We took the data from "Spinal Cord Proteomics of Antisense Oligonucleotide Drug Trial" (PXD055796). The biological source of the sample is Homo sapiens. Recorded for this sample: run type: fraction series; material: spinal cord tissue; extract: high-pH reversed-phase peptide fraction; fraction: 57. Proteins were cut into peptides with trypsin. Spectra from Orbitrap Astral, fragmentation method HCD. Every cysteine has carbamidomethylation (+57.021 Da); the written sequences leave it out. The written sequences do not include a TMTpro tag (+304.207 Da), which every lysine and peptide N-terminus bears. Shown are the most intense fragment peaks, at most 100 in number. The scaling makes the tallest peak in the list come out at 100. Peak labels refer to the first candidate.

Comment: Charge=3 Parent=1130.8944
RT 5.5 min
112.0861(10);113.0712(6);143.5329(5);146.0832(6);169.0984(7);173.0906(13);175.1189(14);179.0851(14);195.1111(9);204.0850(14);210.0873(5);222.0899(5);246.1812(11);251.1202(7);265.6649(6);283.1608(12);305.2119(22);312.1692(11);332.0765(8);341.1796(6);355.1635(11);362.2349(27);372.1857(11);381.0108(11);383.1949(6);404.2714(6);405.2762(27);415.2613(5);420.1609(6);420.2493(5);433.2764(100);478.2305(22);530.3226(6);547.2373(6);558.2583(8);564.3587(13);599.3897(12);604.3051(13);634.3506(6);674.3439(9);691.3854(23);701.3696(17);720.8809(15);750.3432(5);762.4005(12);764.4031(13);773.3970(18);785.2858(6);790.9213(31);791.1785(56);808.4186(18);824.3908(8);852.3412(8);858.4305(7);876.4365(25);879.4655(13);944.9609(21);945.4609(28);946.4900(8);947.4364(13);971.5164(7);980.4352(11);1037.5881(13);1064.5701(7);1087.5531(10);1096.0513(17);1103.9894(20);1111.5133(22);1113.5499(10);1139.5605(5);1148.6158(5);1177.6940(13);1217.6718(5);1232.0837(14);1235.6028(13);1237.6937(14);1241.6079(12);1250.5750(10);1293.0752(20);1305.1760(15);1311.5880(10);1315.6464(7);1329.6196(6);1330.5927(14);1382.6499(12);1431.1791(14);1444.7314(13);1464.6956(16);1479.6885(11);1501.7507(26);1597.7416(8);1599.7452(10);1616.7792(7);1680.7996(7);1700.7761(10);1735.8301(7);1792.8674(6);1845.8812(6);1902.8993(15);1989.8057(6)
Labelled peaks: y1 +R = 175.12, y10 = 876.44, y16 = 1501.75, y19 +SEQ = 1845.88, y20 +G = 1902.90, y29 2+ = 1382.65, y30 2+ +P = 1431.18, y31 2+ +P = 1479.69, b1 +G = 362.23, b2 +A = 433.28, b3 +P = 530.32, b9 = 1064.57, b12 2+ +LSH = 701.37, b14 2+ +SG = 773.40, b17 2+ +SEQ = 945.46, y6-NH3 2+ = 251.12, y7-NH3 = 558.26, y10-H2O = 858.43, y11-H2O = 971.52, y26-H2O 2+ = 1232.08, b2-H2O = 415.26, b14-H2O 2+ = 764.40, b20-H2O 2+ = 1113.55, b32-H2O 2+ = 1599.75, a2 = 405.28, internal EQP = 355.16, internal PPPGE = 478.23, R-NH3 immonium = 112.09, tag ion = 305.21
Best hit: GAPPPGEPGLSHSGSEQPEQTGLLMGGASGGAR
Match probability: 0.90
Modified residues: only the fixed ones
Error: +0.6 ppm
Matched intensity: 38%
Backbone bonds with an ion: 11 of 32
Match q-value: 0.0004
Protein's organism: Homo sapiens
Precursor neutral mass: 3389.661 Da
Order not fixed by the main ion series: P5-G9, L10-H12, S15-Q17, P18-L23, L24-A32